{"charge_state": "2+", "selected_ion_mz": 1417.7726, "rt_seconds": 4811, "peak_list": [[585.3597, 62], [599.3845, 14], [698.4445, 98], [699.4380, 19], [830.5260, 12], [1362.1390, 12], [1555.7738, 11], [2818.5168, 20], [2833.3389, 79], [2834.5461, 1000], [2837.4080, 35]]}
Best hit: LVTSALIPNTDITSLTYSN[+0.9840]GSLIIGAAK [0.35]; else LVTSALIPN[+0.9840]TDITSLTYSNGSLIIGAAK [0.05]
Too few site-determining ions to place the modification firmly.
Neutral mass: 2833.531 Da
Identified fragments (best match): b6 (585.3597) | b7 (698.4445) | prec (2834.5461)

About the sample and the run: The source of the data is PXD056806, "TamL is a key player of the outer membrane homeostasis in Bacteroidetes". The sample material stems from Flavobacterium johnsoniae. Sample details: medium: CYE medium. The enzyme used for digestion was trypsin. Tandem mass spectra were obtained on timsTOF Pro.